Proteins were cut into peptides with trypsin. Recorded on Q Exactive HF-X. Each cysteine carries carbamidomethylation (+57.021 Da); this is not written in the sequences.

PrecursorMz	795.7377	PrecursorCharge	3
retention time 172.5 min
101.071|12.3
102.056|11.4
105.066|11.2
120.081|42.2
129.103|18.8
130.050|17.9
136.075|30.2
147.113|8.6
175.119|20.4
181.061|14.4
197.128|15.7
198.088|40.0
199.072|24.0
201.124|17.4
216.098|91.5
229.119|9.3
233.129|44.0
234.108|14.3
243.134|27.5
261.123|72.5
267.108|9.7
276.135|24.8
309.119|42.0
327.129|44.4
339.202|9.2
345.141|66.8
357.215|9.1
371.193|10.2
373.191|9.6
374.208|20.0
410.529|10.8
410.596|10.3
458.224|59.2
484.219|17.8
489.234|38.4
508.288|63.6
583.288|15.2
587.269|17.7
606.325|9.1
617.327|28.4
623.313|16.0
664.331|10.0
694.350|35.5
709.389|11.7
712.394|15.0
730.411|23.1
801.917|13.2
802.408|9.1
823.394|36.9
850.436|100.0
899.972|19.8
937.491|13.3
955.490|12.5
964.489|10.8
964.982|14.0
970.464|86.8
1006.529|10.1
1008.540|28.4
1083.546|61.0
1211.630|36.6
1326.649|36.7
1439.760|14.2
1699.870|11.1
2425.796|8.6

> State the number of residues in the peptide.
Its length is 20 residues.

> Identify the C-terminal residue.
Arginine (R).

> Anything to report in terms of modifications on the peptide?
Yes. Reportable: acetylation on the N-terminus.

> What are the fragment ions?
850.436 → y14 2+
216.098 → internal SQ
970.464 → y8
261.123 → internal PY
345.141 → b3
508.288 → y4
1083.546 → y9
458.224 → b4
327.129 → b3-H2O
233.129 → internal PY-CO
120.081 → immonium F
198.088 → internal SQ-H2O
489.234 → internal EVPY
823.394 → y7
1211.630 → y10
694.350 → y6
136.075 → immonium Y
617.327 → internal PYIDK
243.134 → internal IE
199.072 → b2-H2O
730.411 → internal PYIDKL
175.119 → y1
374.208 → internal PYI
899.972 → y15 2+
130.050 → b1
587.269 → b5
201.124 → internal EV-CO
623.313 → y5
197.128 → internal VP
1439.760 → y12
801.917 → y13 2+
955.490 → y16-H2O 2+
101.071 → immonium Q
102.056 → a1
1699.870 → y14
964.489 → y16 2+
371.193 → internal QIE
229.119 → internal EV
357.215 → internal IDK
606.325 → y10 2+

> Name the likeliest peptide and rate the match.
1. [+42.0106]-SSQIEVPYIDKLFEADGYLR, confident

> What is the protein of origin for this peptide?
1,4-alpha-glucan branching enzyme (DPMN_007684, A0A9D4MWM9, Dreissena polymorpha), residues 2 to 21; number of other genes with the same peptide: 1.

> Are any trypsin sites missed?
1: after K11.

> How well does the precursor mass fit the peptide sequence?
The theoretical value, m/z 795.7373, yields a relative error of +0.5 ppm.

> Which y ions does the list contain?
y1, y4, y5, y6, y7, y8, y9, y10, y12, y13, y14, y15 and y16.